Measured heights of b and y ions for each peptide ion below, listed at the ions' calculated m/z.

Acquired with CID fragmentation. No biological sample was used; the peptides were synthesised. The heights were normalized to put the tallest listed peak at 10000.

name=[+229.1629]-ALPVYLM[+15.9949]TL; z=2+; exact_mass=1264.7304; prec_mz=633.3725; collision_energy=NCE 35
m/z (Th)  abundance ion
=============================
233.150   3528      y2
380.185   3528      y3
414.291   3528      b2
493.269   3528      y4
511.344   2353      b3
610.413   9411      b4
656.332   4117      y5
773.476   8234      b5
852.454   2940      y7
886.560   10000     b6
1033.595  10000     b7

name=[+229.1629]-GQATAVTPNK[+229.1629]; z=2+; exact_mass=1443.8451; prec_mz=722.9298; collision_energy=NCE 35
m/z (Th)  abundance ion
=============================
287.192   500       b1
376.276   2500      y1
394.247   100       y5++
415.250   1899      b2
486.287   1500      b3
490.319   500       y2
515.808   300       y8++
579.838   200       y9++
587.335   10000     b4
658.372   5601      b5
688.419   6001      y4
757.441   5298      b6
787.488   2600      y5
858.488   6802      b7
955.541   200       b8
959.572   1801      y7
1030.609  1400      y8
1069.584  900       b9
1158.668  300       y9

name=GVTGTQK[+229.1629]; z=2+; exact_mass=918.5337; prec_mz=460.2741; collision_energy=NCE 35
m/z (Th)  abundance ion
=============================
157.097   200       b2
258.145   800       b3
315.166   400       b4
331.705   700       y4++
376.276   3401      y1
382.229   10000     y5++
416.214   2700      b5
431.763   600       y6++
504.334   3201      y2
544.273   1400      b6
605.382   1100      y3
662.403   1500      y4
763.451   1500      y5

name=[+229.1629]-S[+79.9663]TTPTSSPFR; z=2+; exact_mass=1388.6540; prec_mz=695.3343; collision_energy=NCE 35
m/z (Th)  abundance ion
=============================
322.187   100       y2
396.206   200       y7++
397.169   1700      b1
419.240   1801      y3
498.216   200       b2
506.272   1600      y4
593.304   1200      y5
599.264   600       b3
791.405   10000     y7
797.364   300       b5
892.452   2000      y8
993.500   3799      y9
1215.550  400       b9

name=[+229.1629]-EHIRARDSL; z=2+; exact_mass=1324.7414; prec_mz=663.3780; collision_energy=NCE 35
m/z (Th)  abundance ion
=============================
359.213   800       b1
484.275   1200      y8++
490.262   300       y4
496.801   3000      b6++
554.315   10000     b7++
561.299   300       y5
597.831   2900      b8++
609.356   500       b3
765.457   200       b4
836.494   200       b5
967.543   500       y8